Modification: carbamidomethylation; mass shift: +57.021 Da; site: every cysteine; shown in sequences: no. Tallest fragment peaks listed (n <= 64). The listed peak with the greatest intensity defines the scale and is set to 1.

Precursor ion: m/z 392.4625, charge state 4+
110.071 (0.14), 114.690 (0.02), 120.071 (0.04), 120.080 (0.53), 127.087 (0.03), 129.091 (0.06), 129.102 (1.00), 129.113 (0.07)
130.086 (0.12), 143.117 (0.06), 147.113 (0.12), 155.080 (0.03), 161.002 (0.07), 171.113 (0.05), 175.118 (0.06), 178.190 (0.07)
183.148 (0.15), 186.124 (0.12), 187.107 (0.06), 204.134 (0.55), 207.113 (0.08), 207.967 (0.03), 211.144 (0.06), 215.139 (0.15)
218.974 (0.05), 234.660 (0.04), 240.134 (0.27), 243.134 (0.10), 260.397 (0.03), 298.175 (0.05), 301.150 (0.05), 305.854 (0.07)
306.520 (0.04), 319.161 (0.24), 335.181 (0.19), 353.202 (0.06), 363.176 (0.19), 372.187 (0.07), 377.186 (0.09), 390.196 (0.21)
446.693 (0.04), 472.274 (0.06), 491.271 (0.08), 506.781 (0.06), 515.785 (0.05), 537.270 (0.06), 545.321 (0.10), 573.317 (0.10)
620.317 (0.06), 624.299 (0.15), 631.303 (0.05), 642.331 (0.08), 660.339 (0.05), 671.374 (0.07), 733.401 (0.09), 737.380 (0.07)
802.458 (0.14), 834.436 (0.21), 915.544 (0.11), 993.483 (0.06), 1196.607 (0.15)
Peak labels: y1 = 147.113 | y2 = 204.134 | y3 = 319.161 | y4 = 390.196 | y5 = 537.270 | y6 = 624.299 | y7 = 737.380 | y8 = 834.436 | y12 = 1196.607 | b2 = 243.134 | b7 = 733.401 | b9++ = 472.274 | b10++ = 515.785 | y1-H2O = 129.102 | y1-NH3 = 130.086 | y2-H2O = 186.124 | y2-NH3 = 187.107 | y3-H2O = 301.150 | y4-H2O = 372.187 | b10-H2O++ = 506.781 | a2 = 215.139 | int. PG-CO = 127.087 | int. PG = 155.080 | int. PI-CO = 183.148 | int. PI = 211.144 | int. PIS = 298.175 | int. PGAH = 363.176 | int. PGAHPI = 573.317 | imm(H) = 110.071 | imm(F) = 120.080
Putative IDs:
- IEKPGAHPISFADGK, 99%
Modified residues: none
Matched intensity: 69%
Backbone bonds with an ion: 10 of 14
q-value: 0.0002
Residues whose order the peaks leave open: I1-E2, P4-H7

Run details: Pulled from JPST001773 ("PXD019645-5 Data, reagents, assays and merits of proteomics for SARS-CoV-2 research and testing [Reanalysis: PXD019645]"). Proteolytic enzyme: trypsin. What were the spectra measured on? Orbitrap Fusion Lumos.